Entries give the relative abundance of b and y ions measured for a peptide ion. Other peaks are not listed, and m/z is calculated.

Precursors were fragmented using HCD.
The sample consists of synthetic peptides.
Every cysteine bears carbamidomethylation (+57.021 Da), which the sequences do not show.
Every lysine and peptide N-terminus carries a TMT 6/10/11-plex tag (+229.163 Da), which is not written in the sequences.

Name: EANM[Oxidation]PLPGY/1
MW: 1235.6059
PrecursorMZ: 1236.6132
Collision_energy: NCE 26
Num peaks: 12
336.16 10 y3
359.21 6 b1
430.25 6 b2
544.29 17 b3
546.29 5 y5
691.33 53 b4
693.33 3 y6
788.38 7 b5
807.37 1 y7
901.47 100 b6
998.52 3 b7
1055.54 7 b8

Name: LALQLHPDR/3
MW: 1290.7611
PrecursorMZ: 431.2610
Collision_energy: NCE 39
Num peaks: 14
175.12 91 y1
194.10 2 y3²⁺
262.63 11 y4²⁺
290.15 9 y2
343.25 34 b1
387.20 100 y3
414.29 92 b2
524.26 18 y4
527.38 57 b3
637.34 7 y5
655.43 38 b4
765.40 2 y6
768.52 5 b5
949.52 1 y8

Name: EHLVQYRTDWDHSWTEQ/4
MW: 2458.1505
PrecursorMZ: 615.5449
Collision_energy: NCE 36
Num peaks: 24
147.08 57 y1
248.64 9 b2²⁺
276.12 2 y2
305.18 13 b3²⁺
354.72 5 b4²⁺
359.21 18 b1
377.17 2 y3
418.75 5 b5²⁺
457.91 2 b9³⁺
496.27 48 b2
558.28 10 b11³⁺
578.33 3 b7²⁺
603.97 26 b12³⁺
609.36 16 b3
632.98 27 b13³⁺
686.36 32 b9²⁺
695.00 3 b14³⁺
708.42 4 b4
728.69 2 b15³⁺
771.70 1 b16³⁺
779.40 3 b10²⁺
836.92 100 b11²⁺
905.45 9 b12²⁺
948.96 5 b13²⁺

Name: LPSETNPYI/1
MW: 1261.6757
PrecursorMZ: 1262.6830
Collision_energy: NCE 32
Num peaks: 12
295.17 5 y2
343.25 100 b1
392.22 20 y3
440.31 6 b2
506.26 4 y4
527.34 11 b3
656.38 40 b4
757.43 37 b5
871.47 80 b6
920.44 31 y8
968.53 9 b7
1131.59 16 b8

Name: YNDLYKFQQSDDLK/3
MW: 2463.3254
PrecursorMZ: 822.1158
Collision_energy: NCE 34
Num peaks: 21
376.28 50 y1
393.23 25 b1
489.36 100 y2
507.28 17 b2
604.39 42 y3
622.30 100 b3
628.36 42 b6²⁺
701.89 25 b7²⁺
719.41 17 y4
735.39 17 b4
765.92 33 b8²⁺
783.95 17 y9²⁺
806.45 33 y5
829.95 25 b9²⁺
865.48 8 y10²⁺
898.45 17 b5
922.02 42 y11²⁺
930.98 25 b11²⁺
934.50 17 y6
988.49 50 b12²⁺
1209.63 17 y8

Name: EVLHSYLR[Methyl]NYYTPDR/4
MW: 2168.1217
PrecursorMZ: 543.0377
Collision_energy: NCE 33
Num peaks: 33
175.12 42 y1
194.10 3 y3²⁺
244.63 1 y4²⁺
290.15 1 y2
354.72 36 b4²⁺
359.21 15 b1
387.20 19 y3
398.23 17 b5²⁺
414.58 2 b8³⁺
452.59 3 b9³⁺
458.28 49 b2
479.76 3 b6²⁺
488.25 13 y4
506.95 10 b10³⁺
533.60 33 y12³⁺
536.31 2 b7²⁺
549.77 2 y8²⁺
561.30 7 b11³⁺
571.37 100 b3
594.98 6 b12³⁺
606.31 11 y9²⁺
651.31 6 y5
665.68 3 b14³⁺
678.39 2 b9²⁺
687.84 26 y10²⁺
708.42 1 b4
731.36 96 y11²⁺
759.92 5 b10²⁺
799.89 14 y12²⁺
814.37 2 y6
841.45 4 b11²⁺
891.97 2 b12²⁺
928.42 2 y7

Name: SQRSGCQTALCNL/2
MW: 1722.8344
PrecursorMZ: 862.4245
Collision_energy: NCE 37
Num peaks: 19
132.10 2 y1
246.14 9 y2
317.20 6 b1
406.18 17 y3
445.26 5 b2
453.23 8 b6²⁺
517.26 11 b7²⁺
567.78 60 b8²⁺
601.36 5 b3
603.30 100 b9²⁺
659.84 59 b10²⁺
739.86 36 b11²⁺
745.42 3 b5
796.88 42 b12²⁺
905.45 4 b6
1033.50 5 b7
1134.55 7 b8
1205.59 13 b9
1318.67 9 b10

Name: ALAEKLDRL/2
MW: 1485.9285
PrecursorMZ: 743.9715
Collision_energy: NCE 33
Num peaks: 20
288.20 100 y2
301.21 34 b1
403.23 5 y3
414.29 30 b2
437.29 11 y5²⁺
485.33 23 b3
486.32 3 b5²⁺
516.31 4 y4
537.33 3 y7²⁺
542.86 2 b6²⁺
593.87 3 y8²⁺
600.37 31 b7²⁺
614.37 17 b4
678.42 67 b8²⁺
873.57 14 y5
971.63 3 b5
1073.65 10 y7
1084.71 2 b6
1186.74 11 y8
1199.74 40 b7